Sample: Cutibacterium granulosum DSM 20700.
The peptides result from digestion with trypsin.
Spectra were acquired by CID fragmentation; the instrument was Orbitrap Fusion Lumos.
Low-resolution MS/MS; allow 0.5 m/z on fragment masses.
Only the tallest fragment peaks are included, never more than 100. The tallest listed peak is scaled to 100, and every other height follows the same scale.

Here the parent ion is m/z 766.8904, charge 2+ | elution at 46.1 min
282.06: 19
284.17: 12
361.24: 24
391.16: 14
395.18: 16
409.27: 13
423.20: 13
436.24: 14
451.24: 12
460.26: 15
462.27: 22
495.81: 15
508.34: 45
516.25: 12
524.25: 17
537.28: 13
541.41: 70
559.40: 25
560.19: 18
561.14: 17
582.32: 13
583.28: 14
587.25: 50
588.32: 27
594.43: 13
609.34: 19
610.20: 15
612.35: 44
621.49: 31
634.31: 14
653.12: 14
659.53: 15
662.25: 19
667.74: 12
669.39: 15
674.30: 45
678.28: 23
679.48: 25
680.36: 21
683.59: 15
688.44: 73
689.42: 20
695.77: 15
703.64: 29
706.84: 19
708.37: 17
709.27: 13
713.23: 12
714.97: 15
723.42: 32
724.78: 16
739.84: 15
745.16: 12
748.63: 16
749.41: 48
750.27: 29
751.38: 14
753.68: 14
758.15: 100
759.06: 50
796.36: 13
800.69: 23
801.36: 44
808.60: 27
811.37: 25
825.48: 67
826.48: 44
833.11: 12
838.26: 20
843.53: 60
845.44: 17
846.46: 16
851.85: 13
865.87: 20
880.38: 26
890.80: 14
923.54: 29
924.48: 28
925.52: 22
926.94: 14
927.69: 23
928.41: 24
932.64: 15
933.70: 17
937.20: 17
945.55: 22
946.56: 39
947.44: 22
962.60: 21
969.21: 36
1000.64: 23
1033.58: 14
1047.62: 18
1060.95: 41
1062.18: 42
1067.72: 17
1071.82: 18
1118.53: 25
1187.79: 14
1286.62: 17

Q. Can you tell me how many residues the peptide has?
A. The peptide has 14 residues.

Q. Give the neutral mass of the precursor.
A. That works out to 1531.766 Da: (m/z − 1.00728) × 2.

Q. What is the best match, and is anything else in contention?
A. {"AAGFDFVHTPEITK": 0.99}

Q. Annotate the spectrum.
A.
y3 361.24
b5 462.27
y5 587.25
b6 609.34
y6 688.44
y6 iso1 689.42
b7 708.37
precursor-H2O++ 758.15
y7 825.48
y7 iso1 826.48
b8 845.44
b9-H2O 928.41
b9 946.56
b9 iso1 947.44

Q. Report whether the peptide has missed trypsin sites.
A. The peptide contains none.

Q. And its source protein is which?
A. Threonine--tRNA ligase (thrS, A0A9X5LV16), residues 302 to 315.

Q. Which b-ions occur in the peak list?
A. b5, b6, b7, b8 and b9.